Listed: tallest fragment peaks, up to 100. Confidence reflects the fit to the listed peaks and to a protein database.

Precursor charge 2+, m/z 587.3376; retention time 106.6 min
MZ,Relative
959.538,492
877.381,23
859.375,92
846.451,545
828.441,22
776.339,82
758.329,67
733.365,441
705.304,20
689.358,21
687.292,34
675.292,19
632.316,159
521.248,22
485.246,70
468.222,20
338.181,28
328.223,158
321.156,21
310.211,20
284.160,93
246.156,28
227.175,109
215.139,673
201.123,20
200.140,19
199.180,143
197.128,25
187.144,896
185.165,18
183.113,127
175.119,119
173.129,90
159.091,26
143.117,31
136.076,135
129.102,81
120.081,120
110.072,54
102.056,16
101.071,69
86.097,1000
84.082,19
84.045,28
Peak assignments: {"y1 +R": 175.119, "y2 +Y": 338.181, "y3 +F": 485.246, "y4 +F": 632.316, "y5 +T": 733.365, "y6 +L": 846.451, "y7 +I": 959.538, "b2 +TL": 215.139, "b3 +I": 328.223, "y2-NH3": 321.156, "y3-NH3": 468.222, "y6-H2O": 828.441, "b2-H2O": 197.128, "b3-H2O": 310.211, "a2": 187.144, "internal LI-CO": 199.180, "internal LI": 227.175, "imm L/I": 86.097, "imm F": 120.081, "imm Y": 136.076}
Match: TLILTFFYR (prob. 99%)
Precursor mass error: +1.1 ppm | Share of listed intensity explained: 83% | Bond coverage: 7 of 8 | Observed mass: 1172.661 Da | Order not fixed by the main ion series: T1-L2

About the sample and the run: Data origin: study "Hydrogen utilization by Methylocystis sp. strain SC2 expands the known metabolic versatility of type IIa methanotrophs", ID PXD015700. Biological source: Methylocystis hydrogenophila. Experimental condition: strain: SC2; material: cells. Proteins were proteolysed with trypsin. Instrument: Q Exactive.